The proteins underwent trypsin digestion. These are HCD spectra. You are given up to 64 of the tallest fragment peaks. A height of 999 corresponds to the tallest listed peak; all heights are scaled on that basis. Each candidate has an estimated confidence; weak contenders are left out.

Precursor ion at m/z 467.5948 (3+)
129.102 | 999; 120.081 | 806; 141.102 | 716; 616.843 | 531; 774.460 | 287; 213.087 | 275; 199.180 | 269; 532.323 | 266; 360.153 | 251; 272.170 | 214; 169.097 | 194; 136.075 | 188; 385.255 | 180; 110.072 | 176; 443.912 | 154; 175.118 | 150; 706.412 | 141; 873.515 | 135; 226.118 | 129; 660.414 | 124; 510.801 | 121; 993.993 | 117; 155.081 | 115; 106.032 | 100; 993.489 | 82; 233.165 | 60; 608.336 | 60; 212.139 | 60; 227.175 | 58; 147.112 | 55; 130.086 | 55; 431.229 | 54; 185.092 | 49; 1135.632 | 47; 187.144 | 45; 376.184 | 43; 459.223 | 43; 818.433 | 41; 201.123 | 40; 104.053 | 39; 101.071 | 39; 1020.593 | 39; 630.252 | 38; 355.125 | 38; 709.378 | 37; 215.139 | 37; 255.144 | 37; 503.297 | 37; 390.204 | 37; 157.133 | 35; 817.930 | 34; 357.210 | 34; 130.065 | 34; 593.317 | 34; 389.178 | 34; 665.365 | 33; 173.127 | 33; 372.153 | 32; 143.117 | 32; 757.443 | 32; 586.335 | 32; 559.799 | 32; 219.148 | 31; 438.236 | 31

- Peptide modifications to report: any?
  The answer is no.

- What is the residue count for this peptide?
  Peptide length = 12 residues.

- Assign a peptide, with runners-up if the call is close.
  APPDFVNKFLPR
ID confidence: 99%
Other candidates: nothing close

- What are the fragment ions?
  F immonium at 120.081; a2 at 141.102; y10++ at 616.843; y6 at 774.460; int(PD) at 213.087; y4 at 532.323; int(PDF) at 360.153; y2 at 272.170; b2 at 169.097; y3 at 385.255; y11+++ at 443.912; y1 at 175.118; y5 at 660.414; y8++ at 510.801; int(PD-CO) at 185.092; y9 at 1135.632; int(PDFV) at 459.223; y8 at 1020.593; y2-NH3 at 255.144; int(NKFL) at 503.297; y11++ at 665.365; y9-NH3++ at 559.799